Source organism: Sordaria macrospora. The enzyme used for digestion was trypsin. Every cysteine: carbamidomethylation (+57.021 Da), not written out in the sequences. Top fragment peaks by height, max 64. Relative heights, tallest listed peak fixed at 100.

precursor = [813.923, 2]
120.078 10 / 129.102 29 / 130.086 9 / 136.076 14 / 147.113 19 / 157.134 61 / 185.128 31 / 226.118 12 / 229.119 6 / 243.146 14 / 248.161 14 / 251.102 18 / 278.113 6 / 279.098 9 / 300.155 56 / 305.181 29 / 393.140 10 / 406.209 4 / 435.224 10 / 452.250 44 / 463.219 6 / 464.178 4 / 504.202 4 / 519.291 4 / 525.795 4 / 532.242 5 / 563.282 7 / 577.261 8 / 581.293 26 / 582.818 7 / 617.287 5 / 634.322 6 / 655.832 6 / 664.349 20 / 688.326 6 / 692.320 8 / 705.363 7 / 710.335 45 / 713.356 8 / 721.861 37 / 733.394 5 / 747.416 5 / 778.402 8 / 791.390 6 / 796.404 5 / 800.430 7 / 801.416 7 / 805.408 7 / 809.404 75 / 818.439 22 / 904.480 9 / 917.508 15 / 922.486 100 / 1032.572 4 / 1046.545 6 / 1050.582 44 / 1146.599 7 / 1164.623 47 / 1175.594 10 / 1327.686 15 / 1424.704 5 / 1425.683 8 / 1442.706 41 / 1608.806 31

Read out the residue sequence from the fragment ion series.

With m/z 813.923 and charge 2+, the precursor has a neutral mass of 1625.831 Da.

y ladder, read from the C-terminal end, beginning with water plus a proton (19.018):
y1 147.113: +128.095 = K
y2 248.161: +101.048 = T
y3 305.181: +57.020 = G
y4 452.250: +147.069 = F
y5 581.293: +129.043 = E
y6 710.335: +129.042 = E
y7 809.404: +99.069 = V
y8 922.486: +113.082 = L/I
y9 1050.582: +128.096 = K
y10 1164.623: +114.041 = N
y11 1327.686: +163.063 = Y
y12 1442.706: +115.020 = D
Whole peptide (MH+) minus the last y ion: 184.13 = maybe A + L/I; order not shown

b series, read from the N-terminus, beginning at a proton (1.007):
b2 185.128: +184.121 = maybe A + L/I; order not shown
b3 300.155: +115.027 = D
b4 463.219: +163.064 = Y
b5 577.261: +114.042 = N
b6 705.363: +128.102 = K
b7 818.439: +113.076 = L/I
b8 917.508: +99.069 = V
b9 1046.545: +129.037 = E
b10 1175.594: +129.049 = E

Partial sequence: <gap 184.121>DYNKLVEEFGTK. Mass does not tell L from I, so L stands for either.

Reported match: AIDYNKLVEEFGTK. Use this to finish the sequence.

184.121 = AI (calculated 184.121)
Calculated mass 1625.830 Da; observed 1625.831 Da.

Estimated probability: 99%
Peaks accounted for: imm(F) = 120.078, y1-H2O = 129.102, y1-NH3 = 130.086, imm(Y) = 136.076, y1 = 147.113, a2 = 157.134, b2 = 185.128, internal ID = 229.119, internal NK = 243.146, y2 = 248.161, internal DY-CO = 251.102, internal YN = 278.113, internal DY = 279.098, b3 = 300.155, y3 = 305.181, internal DYN = 393.140, internal YNK = 406.209, y4-NH3 = 435.224, y4 = 452.250, b4 = 463.219, internal YNKL = 519.291, y9²⁺ = 525.795, y5-H2O = 563.282, b5 = 577.261, y5 = 581.293, y10²⁺ = 582.818, y11-NH3²⁺ = 655.832, y11²⁺ = 664.349, b6-NH3 = 688.326, y6-H2O = 692.320, b6 = 705.363, y6 = 710.335, y12²⁺ = 721.861, y13²⁺ = 778.402, y7-H2O = 791.390, b7-H2O = 800.430, b7-NH3 = 801.416, p-NH3²⁺ = 805.408, y7 = 809.404, b7 = 818.439, y8-H2O = 904.480, b8 = 917.508, y8 = 922.486, y9-H2O = 1032.572, b9 = 1046.545, y9 = 1050.582, y10 = 1164.623, b10 = 1175.594, y11 = 1327.686, y12-H2O = 1424.704, y12-NH3 = 1425.683, y12 = 1442.706